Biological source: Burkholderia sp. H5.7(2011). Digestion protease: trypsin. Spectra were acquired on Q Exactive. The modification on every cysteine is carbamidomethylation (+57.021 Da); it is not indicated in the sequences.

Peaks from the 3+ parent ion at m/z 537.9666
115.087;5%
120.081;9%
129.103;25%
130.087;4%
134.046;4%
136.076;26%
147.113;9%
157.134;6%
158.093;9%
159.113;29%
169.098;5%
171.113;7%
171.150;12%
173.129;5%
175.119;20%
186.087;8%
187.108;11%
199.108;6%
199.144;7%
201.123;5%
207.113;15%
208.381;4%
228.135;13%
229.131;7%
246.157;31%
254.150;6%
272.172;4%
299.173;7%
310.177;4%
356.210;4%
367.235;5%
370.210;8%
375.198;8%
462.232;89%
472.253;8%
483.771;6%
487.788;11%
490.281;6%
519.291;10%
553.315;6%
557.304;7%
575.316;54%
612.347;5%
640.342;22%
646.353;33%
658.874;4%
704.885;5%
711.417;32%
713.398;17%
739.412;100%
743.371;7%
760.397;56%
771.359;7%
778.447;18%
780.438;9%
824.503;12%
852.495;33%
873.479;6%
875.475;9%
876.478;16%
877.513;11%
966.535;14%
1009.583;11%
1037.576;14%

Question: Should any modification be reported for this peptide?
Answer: No, none to report.

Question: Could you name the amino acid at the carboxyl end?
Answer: Arginine [R].

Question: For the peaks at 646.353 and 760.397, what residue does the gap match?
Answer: A gap of 114.044 fits asparagine (N), residue mass 114.043.

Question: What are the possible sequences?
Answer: SVERPAVINSIAEAR
Confidence in the match: 0.99

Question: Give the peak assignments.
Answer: y1-17 at 158.093 | a2 at 159.113 | b2-18 at 169.098 | AV internal at 171.113 | SI-28 internal at 173.129 | y1 at 175.119 | b2 at 187.108 | SI internal at 201.123 | IN internal at 228.135 | y2-17 at 229.131 | y2 at 246.157 | b7(2+) at 370.210 | y3 at 375.198 | b4 at 472.253 | b9(2+) at 483.771 | b11-17(2+) at 575.316 | a6 at 612.347 | b6 at 640.342 | y6 at 646.353 | y13-17(2+) at 704.885 | a7 at 711.417 | y13(2+) at 713.398 | b7 at 739.412 | y7-17 at 743.371 | y7 at 760.397 | a8 at 824.503 | b8 at 852.495 | y8 at 873.479 | b9 at 966.535

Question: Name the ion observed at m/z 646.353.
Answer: m/z 646.353 corresponds to y6, i.e. the last 6 residues (SIAEAR), charge 1+.

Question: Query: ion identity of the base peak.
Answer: Peak at m/z 739.412, assigned b7: the first 7 residues (SVERPAV), charge 1+.